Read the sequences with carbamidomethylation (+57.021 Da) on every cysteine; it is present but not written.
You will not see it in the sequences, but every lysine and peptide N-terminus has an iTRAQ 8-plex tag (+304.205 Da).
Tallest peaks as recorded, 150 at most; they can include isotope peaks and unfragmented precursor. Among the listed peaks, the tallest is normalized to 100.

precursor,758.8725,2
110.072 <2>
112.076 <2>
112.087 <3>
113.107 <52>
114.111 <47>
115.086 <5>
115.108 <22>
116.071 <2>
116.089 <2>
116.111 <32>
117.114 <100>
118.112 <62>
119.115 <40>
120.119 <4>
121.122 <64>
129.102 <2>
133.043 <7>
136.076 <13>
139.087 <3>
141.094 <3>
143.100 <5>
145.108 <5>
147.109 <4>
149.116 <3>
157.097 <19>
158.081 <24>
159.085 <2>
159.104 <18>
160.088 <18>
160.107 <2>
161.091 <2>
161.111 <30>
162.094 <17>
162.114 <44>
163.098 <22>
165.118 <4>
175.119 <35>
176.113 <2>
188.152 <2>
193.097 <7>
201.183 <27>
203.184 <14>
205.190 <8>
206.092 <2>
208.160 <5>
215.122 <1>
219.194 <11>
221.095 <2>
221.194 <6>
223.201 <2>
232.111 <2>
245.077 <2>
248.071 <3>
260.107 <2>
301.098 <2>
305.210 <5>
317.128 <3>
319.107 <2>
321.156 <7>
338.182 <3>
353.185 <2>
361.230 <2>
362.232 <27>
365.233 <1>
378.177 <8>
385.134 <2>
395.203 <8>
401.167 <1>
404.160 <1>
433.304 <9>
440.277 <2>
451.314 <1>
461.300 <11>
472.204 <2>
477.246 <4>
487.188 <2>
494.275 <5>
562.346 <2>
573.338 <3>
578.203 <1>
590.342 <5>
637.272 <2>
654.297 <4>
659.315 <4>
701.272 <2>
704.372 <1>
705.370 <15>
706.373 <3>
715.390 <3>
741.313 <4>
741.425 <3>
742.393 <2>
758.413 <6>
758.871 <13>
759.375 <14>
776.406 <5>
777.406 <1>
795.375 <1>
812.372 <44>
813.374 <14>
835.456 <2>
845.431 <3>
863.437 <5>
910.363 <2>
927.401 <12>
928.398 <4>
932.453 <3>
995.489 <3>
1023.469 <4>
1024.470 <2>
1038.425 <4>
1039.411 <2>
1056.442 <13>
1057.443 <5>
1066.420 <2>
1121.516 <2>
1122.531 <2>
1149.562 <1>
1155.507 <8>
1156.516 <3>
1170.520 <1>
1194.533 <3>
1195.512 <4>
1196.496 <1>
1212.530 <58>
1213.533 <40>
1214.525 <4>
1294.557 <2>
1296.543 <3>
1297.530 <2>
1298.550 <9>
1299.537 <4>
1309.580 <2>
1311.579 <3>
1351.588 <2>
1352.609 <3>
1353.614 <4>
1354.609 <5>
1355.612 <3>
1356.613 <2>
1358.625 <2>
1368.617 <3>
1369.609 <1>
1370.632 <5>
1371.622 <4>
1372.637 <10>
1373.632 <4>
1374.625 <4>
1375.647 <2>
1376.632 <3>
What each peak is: reporter ion at 117.114 | reporter ion at 121.122 | reporter ion at 118.112 | reporter ion at 113.107 | reporter ion at 114.111 | y(7) at 812.372 | reporter ion at 119.115 | y(1) at 175.119 | reporter ion at 116.111 | b(1) at 362.232 | reporter ion at 115.108 | b(4) at 705.370 | y(7) isotope at 813.374 | precursor++ isotope at 759.375 | y(9) at 1056.442 | precursor++ at 758.871 | imm Y at 136.076 | y(8) at 927.401 | b(2) at 461.300 | a(2) at 433.304 | y(3)-NH3 at 378.177 | y(3) at 395.203 | y(10) at 1155.507 | imm C(cam) at 133.043 | y(2)-NH3 at 321.156 | b(6) at 863.437 | b(3) at 590.342 | y(9) isotope at 1057.443 | b(5) at 776.406 | y(4) at 494.275 | whole tag at 305.210 | y(8) isotope at 928.398 | y(9)-H2O at 1038.425 | reporter ion at 120.119 | y(4)-NH3 at 477.246 | y(5) at 654.297 | b(7) at 1023.469 | imm R-NH3 at 112.087 | b(6)-H2O at 845.431 | y(10) isotope at 1156.516 | y(2) at 338.182 | b(4) isotope at 706.373 | CVG internal at 317.128 | b(7) isotope at 1024.470 | y(8)-NH3 at 910.363 | ASC-H2O internal at 301.098 | ASC internal at 319.107 | b(8) at 1122.531 | y(5)-NH3 at 637.272 | y(9)-NH3 at 1039.411 | a(3) at 562.346 | b(5) isotope at 777.406 | SCVG internal at 404.160
Candidate peptides:
#1 GVEDASCVGYR: 99%
Theoretical neutral mass: 1515.7294 Da
Precursor mass error: +0.7 ppm
Share of listed intensity explained: 57%
Bonds covered: 10 of 10
From protein: Dihydroxy-acid/6-phosphogluconate dehydratase N-terminal domain-containing protein (PTTT1_LOCUS13352, A0A8J9X4X7)
Organism: Phaeodactylum tricornutum
Residues the ladder does not order: none

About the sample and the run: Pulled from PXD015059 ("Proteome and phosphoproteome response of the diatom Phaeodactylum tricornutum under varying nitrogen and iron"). This one is from Phaeodactylum tricornutum. Experimental condition: material: cells. The protease used was trypsin. Tandem mass spectra were obtained on LTQ Orbitrap Velos.